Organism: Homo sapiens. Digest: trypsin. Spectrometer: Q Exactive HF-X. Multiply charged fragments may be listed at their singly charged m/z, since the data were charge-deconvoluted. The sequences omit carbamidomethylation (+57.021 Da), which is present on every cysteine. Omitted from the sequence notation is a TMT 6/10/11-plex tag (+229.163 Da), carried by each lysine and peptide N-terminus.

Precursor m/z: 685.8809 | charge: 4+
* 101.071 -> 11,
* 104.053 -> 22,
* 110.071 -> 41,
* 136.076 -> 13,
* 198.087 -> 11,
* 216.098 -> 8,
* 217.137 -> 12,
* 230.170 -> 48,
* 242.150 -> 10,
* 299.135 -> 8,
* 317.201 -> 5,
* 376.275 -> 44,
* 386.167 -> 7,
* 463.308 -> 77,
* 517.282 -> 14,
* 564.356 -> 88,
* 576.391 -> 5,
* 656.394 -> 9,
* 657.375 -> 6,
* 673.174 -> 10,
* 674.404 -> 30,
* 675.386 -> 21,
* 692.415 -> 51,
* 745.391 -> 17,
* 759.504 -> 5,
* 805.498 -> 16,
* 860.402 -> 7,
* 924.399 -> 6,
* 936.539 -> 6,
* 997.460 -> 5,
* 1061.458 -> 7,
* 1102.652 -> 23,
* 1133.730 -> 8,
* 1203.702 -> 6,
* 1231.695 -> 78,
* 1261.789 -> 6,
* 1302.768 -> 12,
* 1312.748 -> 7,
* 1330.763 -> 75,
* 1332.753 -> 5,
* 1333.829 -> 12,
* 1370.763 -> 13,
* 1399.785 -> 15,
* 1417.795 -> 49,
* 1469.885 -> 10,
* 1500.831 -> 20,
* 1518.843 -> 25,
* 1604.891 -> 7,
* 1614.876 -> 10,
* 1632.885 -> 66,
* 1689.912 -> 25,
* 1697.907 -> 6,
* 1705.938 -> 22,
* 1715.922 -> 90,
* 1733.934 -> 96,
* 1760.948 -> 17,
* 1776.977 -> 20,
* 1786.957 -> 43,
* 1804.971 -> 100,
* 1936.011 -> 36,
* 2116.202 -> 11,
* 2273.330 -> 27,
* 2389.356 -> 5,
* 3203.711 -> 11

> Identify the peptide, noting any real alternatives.
SAELN[Deamidated]KEVSTNTAMIQTSK
Assignment confidence: 98%

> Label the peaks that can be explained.
101.071 immonium Q | 104.053 immonium M | 198.087 int TN-H2O | 216.098 int TN | 230.170 cleaved tag | 242.150 int IQ | 317.201 b1 | 376.275 y1 | 463.308 y2 | 517.282 b3 | 564.356 y3 | 657.375 b8-NH3 2+ | 674.404 y4-H2O | 675.386 y4-NH3 | 692.415 y4 | 745.391 b5 | 805.498 y5 | 936.539 y6 | 1102.652 b6 | 1203.702 a7 | 1231.695 b7 | 1302.768 a8 | 1312.748 b8-H2O | 1330.763 b8 | 1370.763 parent 2+ | 1399.785 b9-H2O | 1417.795 b9 | 1500.831 b10-H2O | 1518.843 b10 | 1604.891 a11 | 1614.876 b11-H2O | 1632.885 b11 | 1705.938 a12 | 1715.922 b12-H2O | 1733.934 b12 | 1776.977 a13 | 1786.957 b13-H2O | 1804.971 b13 | 1936.011 b14

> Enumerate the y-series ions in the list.
y1, y2, y3, y4, y5 and y6.